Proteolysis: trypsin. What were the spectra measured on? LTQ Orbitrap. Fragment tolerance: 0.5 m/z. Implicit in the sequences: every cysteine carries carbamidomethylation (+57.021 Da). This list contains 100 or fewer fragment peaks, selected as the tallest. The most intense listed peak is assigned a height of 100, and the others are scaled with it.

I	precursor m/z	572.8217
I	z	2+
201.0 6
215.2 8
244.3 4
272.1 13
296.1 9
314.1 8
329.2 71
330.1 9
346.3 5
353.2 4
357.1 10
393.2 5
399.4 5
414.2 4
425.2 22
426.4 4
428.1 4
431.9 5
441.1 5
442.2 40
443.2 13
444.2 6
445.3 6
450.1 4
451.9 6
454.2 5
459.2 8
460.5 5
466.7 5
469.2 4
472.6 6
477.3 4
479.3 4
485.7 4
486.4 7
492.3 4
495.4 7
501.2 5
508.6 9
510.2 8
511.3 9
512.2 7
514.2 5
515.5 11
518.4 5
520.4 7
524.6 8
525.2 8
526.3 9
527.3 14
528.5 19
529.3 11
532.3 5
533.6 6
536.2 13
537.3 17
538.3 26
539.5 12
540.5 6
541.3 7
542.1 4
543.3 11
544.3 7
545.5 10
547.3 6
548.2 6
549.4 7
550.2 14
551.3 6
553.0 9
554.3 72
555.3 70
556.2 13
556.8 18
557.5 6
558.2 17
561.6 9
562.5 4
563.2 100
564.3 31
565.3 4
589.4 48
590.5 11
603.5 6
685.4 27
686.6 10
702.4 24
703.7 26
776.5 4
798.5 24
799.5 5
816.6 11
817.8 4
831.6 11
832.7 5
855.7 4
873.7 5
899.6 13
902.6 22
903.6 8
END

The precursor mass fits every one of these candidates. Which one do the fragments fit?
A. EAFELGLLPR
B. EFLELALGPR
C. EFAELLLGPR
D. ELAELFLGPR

D, i.e. ELAELFLGPR. Count of matched b and y ions: 9 for A, 8 for B, 11 for C and 14 for D.

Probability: 99%
Fragment matches:
ion	m/z
y2 +PR	272.1
y3 +G	329.2
y4 +L	442.2
y5 +F	589.4
y6 +L	702.4
y7 +E	831.6
y8 +A	902.6
y9++ +L	508.6
b3 +ELA	314.1
b7	816.6
b3-H2O	296.1
b5-H2O	538.3
b7-H2O	798.5
a2	215.2
b4-H2O or y4-NH3	425.2
b6-H2O or y6-NH3	685.4
b5-H2O isotope	539.5
y5 isotope	590.5
b7-H2O isotope	799.5
b7 isotope	817.8
y7 isotope	832.7
y8 isotope	903.6